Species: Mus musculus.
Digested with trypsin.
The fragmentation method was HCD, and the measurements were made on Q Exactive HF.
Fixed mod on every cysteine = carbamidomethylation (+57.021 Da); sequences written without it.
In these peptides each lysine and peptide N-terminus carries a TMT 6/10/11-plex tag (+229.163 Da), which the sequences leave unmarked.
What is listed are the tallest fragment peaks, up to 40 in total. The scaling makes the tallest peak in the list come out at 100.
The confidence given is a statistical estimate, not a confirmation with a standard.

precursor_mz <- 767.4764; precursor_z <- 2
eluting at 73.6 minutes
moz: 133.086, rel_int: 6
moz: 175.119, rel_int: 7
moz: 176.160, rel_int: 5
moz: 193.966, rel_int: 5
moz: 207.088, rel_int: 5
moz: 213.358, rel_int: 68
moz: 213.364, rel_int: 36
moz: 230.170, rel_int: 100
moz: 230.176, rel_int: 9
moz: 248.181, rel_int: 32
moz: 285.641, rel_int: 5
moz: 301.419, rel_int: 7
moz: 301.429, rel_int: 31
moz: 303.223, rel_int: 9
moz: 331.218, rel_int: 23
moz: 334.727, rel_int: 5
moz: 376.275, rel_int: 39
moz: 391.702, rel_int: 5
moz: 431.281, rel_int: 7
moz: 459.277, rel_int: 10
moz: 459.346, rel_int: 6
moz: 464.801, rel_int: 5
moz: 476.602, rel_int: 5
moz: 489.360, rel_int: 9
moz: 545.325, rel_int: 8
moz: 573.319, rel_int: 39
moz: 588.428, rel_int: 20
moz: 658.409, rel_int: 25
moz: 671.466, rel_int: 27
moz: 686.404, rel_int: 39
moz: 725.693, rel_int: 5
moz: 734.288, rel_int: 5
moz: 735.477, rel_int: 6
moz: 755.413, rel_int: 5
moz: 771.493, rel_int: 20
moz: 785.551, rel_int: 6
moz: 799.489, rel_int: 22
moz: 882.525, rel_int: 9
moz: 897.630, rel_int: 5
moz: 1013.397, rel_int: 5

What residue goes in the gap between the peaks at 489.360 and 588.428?
Gap 99.068: valine (V), residue mass 99.068.

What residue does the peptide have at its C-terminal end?
Lysine, K.

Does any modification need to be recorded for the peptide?
Yes. To report: oxidation on M6.

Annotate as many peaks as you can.
| m/z | ion |
|---|---|
| 376.275 | y1 +K |
| 489.360 | y2 +L |
| 588.428 | y3 +V |
| 331.218 | b1 +T |
| 459.277 | b2 +Q |
| 573.319 | b3 +N |
| 686.404 | b4 +I |
| 799.489 | b5 +I |
| 671.466 | y4-CH4SO |
| 897.630 | y6-CH4SO |
| 882.525 | b6-CH4SO |
| 303.223 | a1 |
| 431.281 | a2 |
| 545.325 | a3 |
| 658.409 | a4 |
| 771.493 | a5 |
| 735.477 | precursor-CH4SO^2 |
| 230.170 | tag ion |

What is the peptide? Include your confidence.
TQNIIM[+15.9949]VLK
ID confidence: 0.99

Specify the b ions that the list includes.
b1, b2, b3, b4 and b5.

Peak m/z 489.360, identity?
m/z 489.360 corresponds to y2, i.e. the last 2 residues (LK), charge 1+.